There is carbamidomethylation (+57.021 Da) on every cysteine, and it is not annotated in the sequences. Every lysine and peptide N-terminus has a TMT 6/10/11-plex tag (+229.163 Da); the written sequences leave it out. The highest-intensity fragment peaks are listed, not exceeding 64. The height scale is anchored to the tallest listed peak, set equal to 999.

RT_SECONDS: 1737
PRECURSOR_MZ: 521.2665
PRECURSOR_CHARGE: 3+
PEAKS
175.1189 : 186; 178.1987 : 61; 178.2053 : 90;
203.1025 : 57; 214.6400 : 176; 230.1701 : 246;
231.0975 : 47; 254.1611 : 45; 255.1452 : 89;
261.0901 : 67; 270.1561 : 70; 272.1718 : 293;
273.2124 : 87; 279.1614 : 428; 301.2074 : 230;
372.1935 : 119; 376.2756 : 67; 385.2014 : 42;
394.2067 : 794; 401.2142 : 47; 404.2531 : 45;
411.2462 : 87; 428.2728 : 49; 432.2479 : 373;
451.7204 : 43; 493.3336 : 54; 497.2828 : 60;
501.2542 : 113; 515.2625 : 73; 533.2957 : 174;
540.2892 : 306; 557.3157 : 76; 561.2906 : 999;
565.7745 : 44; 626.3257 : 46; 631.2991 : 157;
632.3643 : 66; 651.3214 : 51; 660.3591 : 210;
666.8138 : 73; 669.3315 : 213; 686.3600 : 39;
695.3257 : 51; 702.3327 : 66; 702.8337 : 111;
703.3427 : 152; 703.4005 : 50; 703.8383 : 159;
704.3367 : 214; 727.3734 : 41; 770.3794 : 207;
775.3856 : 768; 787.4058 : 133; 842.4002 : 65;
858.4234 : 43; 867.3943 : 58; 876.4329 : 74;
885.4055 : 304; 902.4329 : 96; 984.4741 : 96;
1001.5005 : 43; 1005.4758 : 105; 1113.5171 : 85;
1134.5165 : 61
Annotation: 175.1189 = y1 +R; 272.1718 = y2 +P; 428.2728 = y3 +R; 214.6400 = y3++; 557.3157 = y4 +E; 279.1614 = y4++; 686.3600 = y5 +E; 787.4058 = y6 +T; 394.2067 = y6++; 902.4329 = y7 +D; 451.7204 = y7++; 1001.5005 = y8 +V; 501.2542 = y8++; 565.7745 = y9++ +E; 631.2991 = y10++ +M; 301.2074 = b1 +A; 432.2479 = b2 +M; 561.2906 = b3 +E; 660.3591 = b4 +V; 775.3856 = b5 +D; 876.4329 = b6 +T; 1005.4758 = b7 +E; 1134.5165 = b8 +E; 254.1611 = y2-H2O; 255.1452 = y2-NH3; 411.2462 = y3-NH3; 540.2892 = y4-NH3; 270.1561 = y4-H2O++; 669.3315 = y5-NH3; 770.3794 = y6-NH3; 385.2014 = y6-H2O++; 885.4055 = y7-NH3; 984.4741 = y8-NH3; 1113.5171 = y9-NH3; 858.4234 = b6-H2O; 273.2124 = a1; 404.2531 = a2; 533.2957 = a3; 632.3643 = a4; 515.2625 = p-H2O+++; 203.1025 = TE-CO internal; 231.0975 = TE internal; 261.0901 = ME internal; 230.1701 = tag ion
Top hit: AMEVDTEERPR [almost certain]
PTMs: only the fixed ones; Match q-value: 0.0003; Species: Mus musculus; Observed mass: 1560.778 Da

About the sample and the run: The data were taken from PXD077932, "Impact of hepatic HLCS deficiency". Species sampled: Mus musculus. The digesting enzyme was trypsin. Setup: Orbitrap Fusion Lumos, HCD.